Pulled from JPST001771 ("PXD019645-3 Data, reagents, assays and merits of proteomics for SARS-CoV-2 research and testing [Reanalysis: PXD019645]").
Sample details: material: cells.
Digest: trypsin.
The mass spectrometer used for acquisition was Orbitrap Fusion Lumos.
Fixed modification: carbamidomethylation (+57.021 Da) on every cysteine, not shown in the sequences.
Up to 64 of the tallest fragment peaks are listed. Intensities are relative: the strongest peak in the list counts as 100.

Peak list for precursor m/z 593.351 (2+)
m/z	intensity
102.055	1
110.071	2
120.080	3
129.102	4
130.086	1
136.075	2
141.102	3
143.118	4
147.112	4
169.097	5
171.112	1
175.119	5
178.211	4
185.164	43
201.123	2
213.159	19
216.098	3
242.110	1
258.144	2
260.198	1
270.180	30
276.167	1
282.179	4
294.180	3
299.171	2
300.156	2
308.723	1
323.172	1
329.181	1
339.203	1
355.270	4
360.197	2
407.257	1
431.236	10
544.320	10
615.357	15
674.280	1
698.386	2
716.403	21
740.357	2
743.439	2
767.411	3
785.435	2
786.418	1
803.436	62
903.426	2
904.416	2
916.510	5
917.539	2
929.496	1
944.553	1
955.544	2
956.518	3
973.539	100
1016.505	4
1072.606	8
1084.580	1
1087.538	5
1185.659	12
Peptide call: IVGLSTALANAR (confidence 99%)
Mods: none | Formula: C51H92N16O16 | Calculated mass: 1184.6877 Da | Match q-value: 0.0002 | Measured neutral mass: 1184.687 Da
Peak labels: int. GL-CO at 143.12, int. GL at 171.11, y1 at 175.12, a2 at 185.16, int. LS at 201.12, b2 at 213.16, int. GLS at 258.14, b3 at 270.18, int. LAN at 299.17, y3 at 360.20, y4 at 431.24, y5 at 544.32, y6 at 615.36, y7-H2O at 698.39, y7 at 716.40, y8 at 803.44, y9 at 916.51, y10-NH3 at 956.52, y10 at 973.54, y11 at 1072.61